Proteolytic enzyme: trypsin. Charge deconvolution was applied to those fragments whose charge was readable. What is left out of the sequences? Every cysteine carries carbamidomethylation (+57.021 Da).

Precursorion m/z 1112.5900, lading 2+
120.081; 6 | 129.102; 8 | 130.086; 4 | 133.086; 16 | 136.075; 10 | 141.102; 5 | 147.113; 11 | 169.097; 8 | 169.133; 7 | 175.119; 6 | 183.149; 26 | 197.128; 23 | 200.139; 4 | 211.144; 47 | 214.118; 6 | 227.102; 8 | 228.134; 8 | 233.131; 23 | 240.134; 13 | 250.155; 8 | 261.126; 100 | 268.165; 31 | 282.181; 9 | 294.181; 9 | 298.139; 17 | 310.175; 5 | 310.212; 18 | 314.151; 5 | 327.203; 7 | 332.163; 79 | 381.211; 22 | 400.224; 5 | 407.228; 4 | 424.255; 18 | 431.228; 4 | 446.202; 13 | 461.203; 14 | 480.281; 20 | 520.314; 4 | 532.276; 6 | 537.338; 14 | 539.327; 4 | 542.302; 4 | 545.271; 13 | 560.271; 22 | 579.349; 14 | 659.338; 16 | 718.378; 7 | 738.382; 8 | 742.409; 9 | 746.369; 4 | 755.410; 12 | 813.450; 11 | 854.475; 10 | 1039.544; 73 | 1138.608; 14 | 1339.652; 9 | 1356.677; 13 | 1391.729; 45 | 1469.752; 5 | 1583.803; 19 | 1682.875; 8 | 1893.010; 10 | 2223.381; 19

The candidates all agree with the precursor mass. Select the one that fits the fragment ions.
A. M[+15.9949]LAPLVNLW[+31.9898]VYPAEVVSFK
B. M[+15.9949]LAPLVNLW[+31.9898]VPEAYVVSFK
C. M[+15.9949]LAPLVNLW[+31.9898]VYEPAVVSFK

Candidate B.

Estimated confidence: 90%
Interpreted peaks: immonium F (120.081) | y1-18 (129.102) | y1-17 (130.086) | immonium Y (136.075) | internal-AP-28 (141.102) | y1 (147.113) | internal-AP (169.097) | internal-PL-28 (183.149) | b2-64 (197.128) | internal-NL-28 (200.139) | internal-PL (211.144) | internal-VN (214.118) | internal-PE (227.102) | internal-NL (228.134) | a2 (233.131) | b2 (261.126) | b3-64 (268.165) | internal-LAP (282.181) | y2 (294.181) | internal-PEA (298.139) | internal-PLV (310.212) | b3-18 (314.151) | internal-LVN (327.203) | b3 (332.163) | y3 (381.211) | internal-PLVN (424.255) | internal-LW[+31.9898]V (431.228) | internal-NLW[+31.9898] (446.202) | internal-PEAY (461.203) | y4 (480.281) | internal-PLVNL (537.338) | b5 (542.302) | internal-VNLW[+31.9898] (545.271) | internal-PEAYV (560.271) | y5 (579.349) | internal-PEAYVV (659.338) | b7-17 (738.382) | y6 (742.409) | b7 (755.410) | y7 (813.450) | y9 (1039.544) | y10 (1138.608) | y11-17 (1339.652) | y11 (1356.677) | y12 (1469.752) | y13 (1583.803) | y14 (1682.875) | y16 (1893.010)